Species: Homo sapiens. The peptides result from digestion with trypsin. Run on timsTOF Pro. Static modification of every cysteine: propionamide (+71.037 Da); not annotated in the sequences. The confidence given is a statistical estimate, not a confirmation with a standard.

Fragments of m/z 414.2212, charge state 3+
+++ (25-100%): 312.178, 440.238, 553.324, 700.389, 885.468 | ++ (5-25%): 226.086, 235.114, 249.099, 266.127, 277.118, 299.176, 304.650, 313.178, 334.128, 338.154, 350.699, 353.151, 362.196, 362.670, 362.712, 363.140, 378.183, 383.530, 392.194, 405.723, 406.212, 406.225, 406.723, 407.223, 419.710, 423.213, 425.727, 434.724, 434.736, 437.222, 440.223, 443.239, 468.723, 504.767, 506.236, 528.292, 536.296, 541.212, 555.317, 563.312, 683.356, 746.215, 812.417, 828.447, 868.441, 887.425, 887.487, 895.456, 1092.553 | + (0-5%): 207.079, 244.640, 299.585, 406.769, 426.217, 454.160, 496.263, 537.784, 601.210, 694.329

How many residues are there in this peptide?
The peptide is 10 residues long.

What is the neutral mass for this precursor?
The calculation (m/z − 1.00728) × 3 returns 1239.642 Da.

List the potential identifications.
NQLGQFLQHR
Posterior probability: 99%
Other candidates: -

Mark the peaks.
y5: 700.389
y4: 553.324
y3: 440.238
y2: 312.178
y7: 885.468
y7^2: 443.239
y7-NH3: 868.441
y6-NH3^2: 406.212
y3-NH3: 423.213
y5^2: 350.699
y4-NH3: 536.296
y7-NH3^2: 434.724
y5-NH3: 683.356
b2-NH3: 226.086
y6: 828.447
QH internal: 266.127

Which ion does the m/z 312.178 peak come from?
m/z 312.178 is y2: the last 2 residues (HR), charge 1+.

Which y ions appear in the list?
y2, y3, y4, y5, y6 and y7.